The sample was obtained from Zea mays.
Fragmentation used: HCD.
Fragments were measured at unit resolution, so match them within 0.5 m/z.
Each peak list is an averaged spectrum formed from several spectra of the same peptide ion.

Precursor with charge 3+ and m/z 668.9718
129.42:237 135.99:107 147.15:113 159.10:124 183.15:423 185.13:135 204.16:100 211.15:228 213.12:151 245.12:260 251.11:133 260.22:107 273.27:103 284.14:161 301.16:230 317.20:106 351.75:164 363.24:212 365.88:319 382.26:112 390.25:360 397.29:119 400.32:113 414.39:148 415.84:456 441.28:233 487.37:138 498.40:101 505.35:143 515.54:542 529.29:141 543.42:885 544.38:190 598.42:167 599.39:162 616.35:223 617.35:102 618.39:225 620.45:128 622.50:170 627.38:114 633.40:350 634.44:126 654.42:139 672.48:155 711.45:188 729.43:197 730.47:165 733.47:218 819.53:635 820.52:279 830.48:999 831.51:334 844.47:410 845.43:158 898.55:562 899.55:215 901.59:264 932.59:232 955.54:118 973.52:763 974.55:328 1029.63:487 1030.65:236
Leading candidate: HYVESIDEMAPDIDWGK
How sure: 0.99
PTMs: none
Chemical formula: C89H129N21O30S
Matched intensity: 41%
Stretches of unproven order: H1-Y2, M9-A10
Fragment matches:
ion	m/z
y1	147.15
imm(W)	159.10
y2	204.16
a2	273.27
b2	301.16
b3-H2O	382.26
y3	390.25
b3	400.32
y7^2	415.84
b8^2 or y4-H2O	487.37
y4	505.35
b4	529.29
b5	616.35
b5+i	617.35
y5	618.39
b6-H2O	711.45
b6	729.43
y6	733.47
y7	830.48
y7+i	831.51
b7	844.47
b7+i	845.43
y8 or b15^2	901.59
b8	973.52
b8+i	974.55